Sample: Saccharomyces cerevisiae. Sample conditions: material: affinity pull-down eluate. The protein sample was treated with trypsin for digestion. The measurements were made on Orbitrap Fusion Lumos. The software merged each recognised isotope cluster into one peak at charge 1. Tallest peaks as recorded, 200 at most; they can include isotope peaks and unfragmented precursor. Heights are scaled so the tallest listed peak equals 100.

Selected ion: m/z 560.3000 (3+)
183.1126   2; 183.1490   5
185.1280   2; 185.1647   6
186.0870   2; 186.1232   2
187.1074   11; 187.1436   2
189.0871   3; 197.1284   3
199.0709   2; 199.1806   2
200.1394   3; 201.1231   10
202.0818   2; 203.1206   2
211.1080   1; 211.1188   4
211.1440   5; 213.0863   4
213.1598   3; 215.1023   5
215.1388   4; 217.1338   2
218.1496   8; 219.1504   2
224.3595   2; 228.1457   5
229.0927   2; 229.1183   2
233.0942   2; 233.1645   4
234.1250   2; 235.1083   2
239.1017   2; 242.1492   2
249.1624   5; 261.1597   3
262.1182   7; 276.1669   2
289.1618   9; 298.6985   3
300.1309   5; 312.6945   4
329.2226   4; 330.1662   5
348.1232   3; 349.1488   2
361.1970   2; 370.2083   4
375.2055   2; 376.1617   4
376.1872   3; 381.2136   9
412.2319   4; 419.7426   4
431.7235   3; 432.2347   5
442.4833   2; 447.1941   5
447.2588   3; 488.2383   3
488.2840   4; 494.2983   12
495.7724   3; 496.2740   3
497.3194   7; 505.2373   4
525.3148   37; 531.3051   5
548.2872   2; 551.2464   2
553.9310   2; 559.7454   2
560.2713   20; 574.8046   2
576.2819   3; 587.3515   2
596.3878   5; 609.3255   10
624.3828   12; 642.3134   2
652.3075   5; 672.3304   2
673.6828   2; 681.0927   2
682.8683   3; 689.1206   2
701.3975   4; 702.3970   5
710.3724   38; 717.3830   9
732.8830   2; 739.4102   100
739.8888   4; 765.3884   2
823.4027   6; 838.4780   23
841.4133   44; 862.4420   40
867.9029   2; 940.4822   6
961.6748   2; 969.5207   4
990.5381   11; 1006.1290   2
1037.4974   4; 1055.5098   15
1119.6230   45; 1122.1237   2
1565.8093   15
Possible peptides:
1) ARPSLVDVMTDLYAK - confident, 99%
PTMs: none | From protein: Transcription initiation factor TFIID subunit 3 (TAF3, Q12297) | Position in protein: 28-42 | Order not fixed by the main ion series: A1-R2, P3-S4, A14-K15
Marked peaks: LV-CO internal (185.16), VD-CO internal (187.11), y2-H2O (200.14), y2-NH3 (201.12), b2-NH3 (211.12), LV internal (213.16), VD internal (215.10), y2 (218.15), y2 M+1 (219.15), b2 (228.15), DL internal (229.12), MT internal (233.09), YA internal (235.11), b6²⁺ (312.69), TDL internal (330.17), MTD internal (348.12), b7²⁺ (370.21), y3 (381.21), b4 (412.23), b8²⁺ (419.74), DVMT internal (447.19), y4 (494.30), a5 (497.32), b5 (525.31), a6 (596.39), y5 (609.33), b6 (624.38), y6 (710.37), b7 (739.41), y7-H2O (823.40), b8 (838.48), y7 (841.41), y8 (940.48), b9 (969.52), y9-H2O (1037.50), y9 (1055.51)